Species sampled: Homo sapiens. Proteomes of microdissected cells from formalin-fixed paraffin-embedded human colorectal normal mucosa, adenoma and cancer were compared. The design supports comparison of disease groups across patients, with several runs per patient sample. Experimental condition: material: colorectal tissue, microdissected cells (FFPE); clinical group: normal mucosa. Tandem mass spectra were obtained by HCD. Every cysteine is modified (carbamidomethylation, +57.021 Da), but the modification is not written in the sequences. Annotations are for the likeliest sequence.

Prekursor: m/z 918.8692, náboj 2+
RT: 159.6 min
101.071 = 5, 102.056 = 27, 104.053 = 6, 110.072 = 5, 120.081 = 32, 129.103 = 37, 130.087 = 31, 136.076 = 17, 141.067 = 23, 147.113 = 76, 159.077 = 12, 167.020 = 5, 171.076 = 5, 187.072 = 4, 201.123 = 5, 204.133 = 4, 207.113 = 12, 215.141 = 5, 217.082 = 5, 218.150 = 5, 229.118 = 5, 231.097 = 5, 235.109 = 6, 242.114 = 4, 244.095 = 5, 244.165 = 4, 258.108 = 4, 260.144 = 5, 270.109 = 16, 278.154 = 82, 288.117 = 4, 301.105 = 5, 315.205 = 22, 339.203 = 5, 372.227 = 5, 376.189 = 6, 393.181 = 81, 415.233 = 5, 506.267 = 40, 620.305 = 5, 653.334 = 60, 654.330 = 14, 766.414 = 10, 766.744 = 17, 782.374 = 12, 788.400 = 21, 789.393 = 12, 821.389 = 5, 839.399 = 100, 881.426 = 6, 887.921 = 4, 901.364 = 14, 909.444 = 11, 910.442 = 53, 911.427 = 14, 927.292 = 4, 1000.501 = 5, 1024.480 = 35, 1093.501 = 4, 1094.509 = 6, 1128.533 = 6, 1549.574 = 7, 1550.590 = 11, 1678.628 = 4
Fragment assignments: 102.056 imm E, 104.053 imm M, 120.081 imm F, 129.103 y1-H2O, 130.087 y1-NH3, 147.113 y1, 159.077 int. GE-CO, 187.072 int. GE, 201.123 int. LD-CO, 207.113 int. SF-CO, 229.118 int. LD, 235.109 int. SF, 258.108 int. AGE, 260.144 y2-H2O, 278.154 y2, 376.189 int. FLD, 393.181 y3, 506.267 y4, 653.334 y5, 782.374 y6, 821.389 y7-H2O, 839.399 y7, 910.442 y8, 927.292 b7, 1024.480 y9
Peptide call: [+42.0106]-ECSFSCNAGEFLDMK, very high
Formula: C76H113N19O28S3; Matched intensity: 69%; Source protein: Endosome/lysosome-associated apoptosis and autophagy regulator 1 (ELAPOR1, Q6UXG2); Protein's organism: Homo sapiens; Measured neutral mass: 1835.724 Da; Order not fixed by the main ion series: E1-C6